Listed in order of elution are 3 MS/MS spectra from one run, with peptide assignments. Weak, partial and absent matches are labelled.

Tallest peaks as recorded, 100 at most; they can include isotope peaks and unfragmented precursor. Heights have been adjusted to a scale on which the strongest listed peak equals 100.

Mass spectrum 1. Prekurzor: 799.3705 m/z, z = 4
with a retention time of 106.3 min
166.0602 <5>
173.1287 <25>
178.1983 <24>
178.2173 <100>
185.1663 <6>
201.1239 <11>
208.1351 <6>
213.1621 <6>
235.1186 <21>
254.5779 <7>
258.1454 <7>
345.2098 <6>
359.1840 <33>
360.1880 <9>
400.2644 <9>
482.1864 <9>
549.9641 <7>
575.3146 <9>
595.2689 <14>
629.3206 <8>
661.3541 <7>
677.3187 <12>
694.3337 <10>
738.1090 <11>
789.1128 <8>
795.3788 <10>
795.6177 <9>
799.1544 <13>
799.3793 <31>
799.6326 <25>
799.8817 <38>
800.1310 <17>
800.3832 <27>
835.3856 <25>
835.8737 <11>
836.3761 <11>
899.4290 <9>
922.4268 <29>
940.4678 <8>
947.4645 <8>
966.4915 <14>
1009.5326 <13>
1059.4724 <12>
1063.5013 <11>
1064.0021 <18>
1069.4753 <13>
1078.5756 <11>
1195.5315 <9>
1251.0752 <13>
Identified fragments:
y4+ 677.3187
y6+ +GT 835.3856
y7+ +S 922.4268
y8+ +F 1069.4753
y22++ 1251.0752
b4+ 482.1864
b5+ +L 595.2689
b6+ +V 694.3337
b10+ 1078.5756
b20++ 1063.5013
y2-H2O+ 359.1840
b9-H2O+ 947.4645
parent++++ 799.3793
y2-H2O+ isotope 360.1880
parent++++ isotope 799.6326
parent++++ 2nd isotope 799.8817
parent++++ 3rd isotope 800.1310
b20++ isotope 1064.0021
Matches: {"C[Carbamidomethyl]SPHLVLSALMSDNHGATYAFSGTHYW[Oxidation]R": "very low"}

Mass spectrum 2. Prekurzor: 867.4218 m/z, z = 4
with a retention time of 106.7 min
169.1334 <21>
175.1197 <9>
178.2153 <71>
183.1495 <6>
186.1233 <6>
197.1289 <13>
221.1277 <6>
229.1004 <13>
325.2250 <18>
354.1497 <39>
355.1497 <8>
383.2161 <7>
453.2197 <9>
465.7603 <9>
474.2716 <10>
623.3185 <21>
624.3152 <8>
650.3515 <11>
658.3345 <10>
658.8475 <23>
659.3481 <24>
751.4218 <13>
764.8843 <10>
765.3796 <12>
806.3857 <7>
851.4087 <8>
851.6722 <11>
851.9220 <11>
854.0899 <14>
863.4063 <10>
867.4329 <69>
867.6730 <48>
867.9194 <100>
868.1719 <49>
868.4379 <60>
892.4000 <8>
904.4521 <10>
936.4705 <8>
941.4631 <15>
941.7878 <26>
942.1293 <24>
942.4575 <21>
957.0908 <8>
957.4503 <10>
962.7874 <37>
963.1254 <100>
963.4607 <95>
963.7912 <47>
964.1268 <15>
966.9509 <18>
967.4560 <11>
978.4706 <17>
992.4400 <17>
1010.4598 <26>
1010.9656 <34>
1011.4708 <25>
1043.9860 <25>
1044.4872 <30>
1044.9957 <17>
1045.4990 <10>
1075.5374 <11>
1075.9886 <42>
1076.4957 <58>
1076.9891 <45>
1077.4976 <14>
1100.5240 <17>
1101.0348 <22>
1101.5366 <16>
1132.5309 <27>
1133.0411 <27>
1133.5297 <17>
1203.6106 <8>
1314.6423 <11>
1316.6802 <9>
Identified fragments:
y1+ +R 175.1197
y12++ 764.8843
y16++ 966.9509
y17++ +S 1010.4598
y19++ +IM 1132.5309
y25+++ 962.7874
b3+ +C[Pyro-carbamidomethyl]LP 354.1497
b4+ +V 453.2197
b8+ 904.4521
b10+ +NG 1075.5374
b11+ +K 1203.6106
b12+ +I 1316.6802
b12++ 658.8475
b20++ 1075.9886
y17-CH4SO++ 978.4706
y19-CH4SO++ 1100.5240
b12-NH3++ 650.3515
a2+ 229.1004
int PVK 325.2250
int PPENGK 623.3185
b3+ isotope 355.1497
b12++ isotope 659.3481
y12++ isotope 765.3796
y25+++ isotope 963.1254
y25+++ 2nd isotope 963.4607
y25+++ 3rd isotope 963.7912
y16++ isotope 967.4560
y17++ isotope 1010.9656
y17++ 2nd isotope 1011.4708
b20++ isotope 1076.4957
b20++ 2nd isotope 1076.9891
b20++ 3rd isotope 1077.4976
y19-CH4SO++ isotope 1101.0348
y19-CH4SO++ 2nd isotope 1101.5366
y19++ isotope 1133.0411
Matches: {"C[Pyro-carbamidomethyl]LPVKPPENGKIMSGAM[Oxidation]EPDREYYFGQVVR": "very low"}

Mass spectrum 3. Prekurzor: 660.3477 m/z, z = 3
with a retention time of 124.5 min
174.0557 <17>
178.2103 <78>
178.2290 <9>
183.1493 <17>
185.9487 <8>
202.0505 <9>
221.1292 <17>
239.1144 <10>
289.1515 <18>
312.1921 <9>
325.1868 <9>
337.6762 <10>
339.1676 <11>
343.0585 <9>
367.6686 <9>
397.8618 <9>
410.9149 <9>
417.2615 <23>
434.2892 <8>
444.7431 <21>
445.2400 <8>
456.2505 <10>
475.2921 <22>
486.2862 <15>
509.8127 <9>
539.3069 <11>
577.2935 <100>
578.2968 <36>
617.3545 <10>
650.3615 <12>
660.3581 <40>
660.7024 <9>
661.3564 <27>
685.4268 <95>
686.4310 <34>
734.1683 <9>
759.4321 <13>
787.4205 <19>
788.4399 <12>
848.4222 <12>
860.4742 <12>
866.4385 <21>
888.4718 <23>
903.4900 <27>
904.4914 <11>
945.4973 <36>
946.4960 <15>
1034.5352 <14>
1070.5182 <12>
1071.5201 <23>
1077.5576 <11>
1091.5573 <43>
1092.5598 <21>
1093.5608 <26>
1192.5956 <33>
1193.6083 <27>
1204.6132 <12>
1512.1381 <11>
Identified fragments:
y4+ 475.2921
y6+ +PI 685.4268
y7+ +W[Dioxidation] 903.4900
y8+ +M 1034.5352
y9+ +G 1091.5573
y10+ +T 1192.5956
b3+ +RFI 417.2615
b4+ +C[Carbamidomethyl] 577.2935
b4++ 289.1515
b5++ +P 337.6762
b6+ +L 787.4205
b7+ +T 888.4718
b7++ 444.7431
b8+ +G 945.4973
a6+ 759.4321
int PLT 312.1921
int PIN 325.1868
b4+ isotope 578.2968
y6+ isotope 686.4310
y7+ isotope 904.4914
b8+ isotope 946.4960
y9+ isotope 1092.5598
y9+ 2nd isotope 1093.5608
y10+ isotope 1193.6083
Matches: {"RFIC[Carbamidomethyl]PLTGMW[Dioxidation]PINTLK": "high"}
Calculated mass: 1978.0169 Da; Precursor mass error: +2.2 ppm; Residues whose order the peaks leave open: R1-I3, P11-I12, N13-K16

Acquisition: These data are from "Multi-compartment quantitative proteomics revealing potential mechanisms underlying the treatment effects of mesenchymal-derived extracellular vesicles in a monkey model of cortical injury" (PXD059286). Organism of origin: Macaca mulatta. Conditions of this sample: material: depleted plasma; health: cortical injury of primary motor cortex; time: 14 days after injury (before second infusion). Cleaved with trypsin. Mass spectrometer Orbitrap Fusion Lumos, fragmentation HCD.